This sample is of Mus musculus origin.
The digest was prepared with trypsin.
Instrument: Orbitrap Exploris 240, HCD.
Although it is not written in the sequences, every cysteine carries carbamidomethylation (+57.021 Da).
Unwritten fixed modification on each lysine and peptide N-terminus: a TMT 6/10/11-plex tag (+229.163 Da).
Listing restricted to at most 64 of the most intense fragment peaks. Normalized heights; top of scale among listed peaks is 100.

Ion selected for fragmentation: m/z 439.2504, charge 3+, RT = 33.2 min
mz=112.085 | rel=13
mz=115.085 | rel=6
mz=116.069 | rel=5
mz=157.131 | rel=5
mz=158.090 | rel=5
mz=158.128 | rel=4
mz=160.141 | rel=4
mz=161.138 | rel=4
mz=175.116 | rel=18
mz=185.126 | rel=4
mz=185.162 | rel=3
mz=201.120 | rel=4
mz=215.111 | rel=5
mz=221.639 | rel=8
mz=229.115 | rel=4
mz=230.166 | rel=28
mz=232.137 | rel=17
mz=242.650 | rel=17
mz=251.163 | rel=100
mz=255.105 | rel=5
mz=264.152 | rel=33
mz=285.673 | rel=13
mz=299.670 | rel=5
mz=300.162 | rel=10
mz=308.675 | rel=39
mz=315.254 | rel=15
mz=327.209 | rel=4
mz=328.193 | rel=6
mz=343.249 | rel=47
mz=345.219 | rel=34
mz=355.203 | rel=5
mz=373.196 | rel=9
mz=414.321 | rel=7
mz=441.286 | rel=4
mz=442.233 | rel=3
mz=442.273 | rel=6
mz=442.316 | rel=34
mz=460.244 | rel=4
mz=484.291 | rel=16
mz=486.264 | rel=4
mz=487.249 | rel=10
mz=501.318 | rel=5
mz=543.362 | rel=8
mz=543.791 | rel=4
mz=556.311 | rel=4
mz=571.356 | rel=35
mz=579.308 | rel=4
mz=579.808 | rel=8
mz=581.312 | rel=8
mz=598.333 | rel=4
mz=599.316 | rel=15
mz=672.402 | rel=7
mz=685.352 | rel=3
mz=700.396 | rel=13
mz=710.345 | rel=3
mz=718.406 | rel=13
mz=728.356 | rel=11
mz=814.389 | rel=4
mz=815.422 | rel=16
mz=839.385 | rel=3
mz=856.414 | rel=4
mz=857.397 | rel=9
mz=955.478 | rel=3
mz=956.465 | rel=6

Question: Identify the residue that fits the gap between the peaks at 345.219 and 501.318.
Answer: The gap comes to 156.099. The residue that fits is arginine (R), residue mass 156.101.

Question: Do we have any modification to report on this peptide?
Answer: No, nothing to report.

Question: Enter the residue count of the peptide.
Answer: Its length is 9 residues.

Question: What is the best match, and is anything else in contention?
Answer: LVEEDRIGR, confident

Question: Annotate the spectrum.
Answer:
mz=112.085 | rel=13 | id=imm. R-NH3
mz=115.085 | rel=6 | id=none
mz=116.069 | rel=5 | id=none
mz=157.131 | rel=5 | id=none
mz=158.090 | rel=5 | id=y1-NH3+
mz=158.128 | rel=4 | id=none
mz=160.141 | rel=4 | id=none
mz=161.138 | rel=4 | id=none
mz=175.116 | rel=18 | id=y1+
mz=185.126 | rel=4 | id=none
mz=185.162 | rel=3 | id=none
mz=201.120 | rel=4 | id=VE-CO internal
mz=215.111 | rel=5 | id=y2-NH3+
mz=221.639 | rel=8 | id=none
mz=229.115 | rel=4 | id=VE internal
mz=230.166 | rel=28 | id=whole tag
mz=232.137 | rel=17 | id=y2+
mz=242.650 | rel=17 | id=y4-NH3++
mz=251.163 | rel=100 | id=y4++
mz=255.105 | rel=5 | id=none
mz=264.152 | rel=33 | id=none
mz=285.673 | rel=13 | id=none
mz=299.670 | rel=5 | id=y5-H2O++
mz=300.162 | rel=10 | id=y5-NH3++
mz=308.675 | rel=39 | id=y5++
mz=315.254 | rel=15 | id=a1+
mz=327.209 | rel=4 | id=y3-H2O+
mz=328.193 | rel=6 | id=y3-NH3+
mz=343.249 | rel=47 | id=b1+
mz=345.219 | rel=34 | id=y3+
mz=355.203 | rel=5 | id=none
mz=373.196 | rel=9 | id=y6++
mz=414.321 | rel=7 | id=a2+
mz=441.286 | rel=4 | id=none
mz=442.233 | rel=3 | id=DRIG internal
mz=442.273 | rel=6 | id=none
mz=442.316 | rel=34 | id=b2+
mz=460.244 | rel=4 | id=none
mz=484.291 | rel=16 | id=y4-NH3+
mz=486.264 | rel=4 | id=b6++
mz=487.249 | rel=10 | id=y8++
mz=501.318 | rel=5 | id=y4+
mz=543.362 | rel=8 | id=a3+
mz=543.791 | rel=4 | id=none
mz=556.311 | rel=4 | id=none
mz=571.356 | rel=35 | id=b3+
mz=579.308 | rel=4 | id=none
mz=579.808 | rel=8 | id=none
mz=581.312 | rel=8 | id=none
mz=598.333 | rel=4 | id=y5-H2O+
mz=599.316 | rel=15 | id=y5-NH3+
mz=672.402 | rel=7 | id=a4+
mz=685.352 | rel=3 | id=none
mz=700.396 | rel=13 | id=b4+
mz=710.345 | rel=3 | id=none
mz=718.406 | rel=13 | id=none
mz=728.356 | rel=11 | id=y6-NH3+
mz=814.389 | rel=4 | id=none
mz=815.422 | rel=16 | id=b5+
mz=839.385 | rel=3 | id=none
mz=856.414 | rel=4 | id=y7-H2O+
mz=857.397 | rel=9 | id=y7-NH3+
mz=955.478 | rel=3 | id=y8-H2O+
mz=956.465 | rel=6 | id=y8-NH3+